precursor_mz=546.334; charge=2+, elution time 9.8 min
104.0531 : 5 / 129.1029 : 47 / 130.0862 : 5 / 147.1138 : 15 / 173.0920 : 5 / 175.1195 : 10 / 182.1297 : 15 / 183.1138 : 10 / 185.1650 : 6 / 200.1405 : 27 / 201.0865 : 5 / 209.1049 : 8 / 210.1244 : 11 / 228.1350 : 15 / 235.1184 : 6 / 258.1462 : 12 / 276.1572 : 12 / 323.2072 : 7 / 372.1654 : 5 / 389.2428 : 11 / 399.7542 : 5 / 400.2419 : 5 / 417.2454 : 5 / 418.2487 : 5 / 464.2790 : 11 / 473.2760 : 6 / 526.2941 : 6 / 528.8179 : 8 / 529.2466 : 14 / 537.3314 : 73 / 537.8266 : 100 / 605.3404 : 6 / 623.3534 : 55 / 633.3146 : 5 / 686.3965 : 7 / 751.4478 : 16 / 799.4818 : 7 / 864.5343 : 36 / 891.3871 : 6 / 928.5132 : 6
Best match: QVIKPHLEK
Conf.: high, 99%
PTMs: none; Explained intensity: 82%; Bond coverage: 7 of 8; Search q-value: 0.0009; Residues the ladder does not order: Q1-V2
Matched peaks: 147.11 y1; 276.16 y2; 389.24 y3; 526.29 y4; 623.35 y5; 751.45 y6; 864.53 y7; 228.14 b2; 473.28 b8^2; 129.10 y1-18; 130.09 y1-17; 258.15 y2-18; 605.34 y5-18; 210.12 b2-18; 323.21 b3-18; 686.40 b6-17; 799.48 b7-17; 399.75 b7-18^2; 400.24 b7-17^2; 928.51 b8-17; 464.28 b8-18^2; 200.14 a2; 537.33 precursor-18^2; 537.83 precursor-17^2; 235.12 internal PH

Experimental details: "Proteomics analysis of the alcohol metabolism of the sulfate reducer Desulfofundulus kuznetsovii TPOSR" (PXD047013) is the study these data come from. The specimen is from Desulfofundulus sp. TPOSR. The protease used was trypsin. Note that the data were acquired on Orbitrap Exploris 480 with HCD fragmentation.